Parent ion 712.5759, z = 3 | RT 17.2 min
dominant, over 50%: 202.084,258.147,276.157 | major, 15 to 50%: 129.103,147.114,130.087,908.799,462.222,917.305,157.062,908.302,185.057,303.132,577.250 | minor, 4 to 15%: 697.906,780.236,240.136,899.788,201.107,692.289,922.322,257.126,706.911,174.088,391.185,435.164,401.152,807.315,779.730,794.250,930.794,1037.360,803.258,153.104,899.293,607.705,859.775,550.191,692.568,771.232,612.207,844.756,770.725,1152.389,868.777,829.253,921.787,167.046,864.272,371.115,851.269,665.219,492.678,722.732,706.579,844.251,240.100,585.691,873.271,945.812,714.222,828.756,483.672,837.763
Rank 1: SNTPMGDKDDDDDDDADEK, carrying a calcium ion in place of two protons (+37.947 Da) at an undetermined site - fairly high, 90%
Matched peaks:
129.103 y(1)-H2O
130.087 y(1)-NH3
147.114 y(1)
174.088 a(2)
185.057 b(2)-NH3
202.084 b(2)
258.147 y(2)-H2O
276.157 y(2)
303.132 b(3)
391.185 y(3)
435.164 b(8)++
462.222 y(4)
483.672 b(9)-H2O++
492.678 b(9)++
550.191 b(10)++
577.250 y(5)
607.705 b(11)++
665.219 b(12)++
706.579 parent-H2O+++
706.911 parent-NH3+++
714.222 b(13)-NH3++
722.732 b(13)++
794.250 y(14)-H2O++
803.258 y(14)++
828.756 b(15)-H2O++
829.253 b(15)-NH3++
837.763 b(15)++
859.775 y(15)-H2O++
864.272 b(16)-H2O++
868.777 y(15)++
873.271 b(16)++
908.302 y(16)-H2O++
908.799 y(16)-NH3++
917.305 y(16)++
921.787 b(17)-H2O++
930.794 b(17)++
1037.360 y(9)
1152.389 y(10)

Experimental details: The protease here was trypsin. Data were collected with HCD fragmentation on Orbitrap Exploris 480.